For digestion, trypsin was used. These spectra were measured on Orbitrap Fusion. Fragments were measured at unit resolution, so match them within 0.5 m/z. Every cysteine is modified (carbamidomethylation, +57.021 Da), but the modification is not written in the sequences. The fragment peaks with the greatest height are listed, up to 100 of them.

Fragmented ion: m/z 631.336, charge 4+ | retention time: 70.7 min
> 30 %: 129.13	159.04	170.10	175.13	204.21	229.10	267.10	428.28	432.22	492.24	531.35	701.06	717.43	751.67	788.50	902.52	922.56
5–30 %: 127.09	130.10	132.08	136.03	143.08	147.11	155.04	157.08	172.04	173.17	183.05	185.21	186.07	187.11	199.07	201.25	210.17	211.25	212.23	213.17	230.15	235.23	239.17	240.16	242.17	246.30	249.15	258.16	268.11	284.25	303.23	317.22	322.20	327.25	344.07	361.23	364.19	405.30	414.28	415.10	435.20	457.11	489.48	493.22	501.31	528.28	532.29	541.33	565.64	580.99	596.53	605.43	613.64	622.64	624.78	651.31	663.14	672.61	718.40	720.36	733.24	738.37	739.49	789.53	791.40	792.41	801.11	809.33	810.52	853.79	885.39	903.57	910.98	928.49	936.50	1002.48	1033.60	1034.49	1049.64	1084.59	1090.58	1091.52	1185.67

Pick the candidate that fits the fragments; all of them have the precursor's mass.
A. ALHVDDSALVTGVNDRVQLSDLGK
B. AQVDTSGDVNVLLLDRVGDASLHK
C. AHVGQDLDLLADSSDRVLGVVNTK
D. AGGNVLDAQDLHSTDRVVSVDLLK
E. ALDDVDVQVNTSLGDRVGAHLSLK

A. Per candidate, the matched b and y ions number 26 for A, 11 for B, 12 for C, 11 for D and 6 for E.

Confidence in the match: confident, 99%
Labelled peaks:
ion	m/z
y1-H2O	129.13
y1	147.11
a2	157.08
y3^2	159.04
b2	185.21
y2	204.21
b4^2	211.25
y3	317.22
b3	322.20
b8^2	405.30
y4-H2O	414.28
y4	432.22
y5-H2O or y14^3	501.31
b6	651.31
y12^2	672.61
y13^2	701.06
b7-H2O	720.36
b7	738.37
b7+i	739.49
y14^2	751.67
b8-H2O	791.40
y15^2	801.11
b8	809.33
b8+i	810.52
b9	922.56
y18^2	936.50
b19^2	1002.48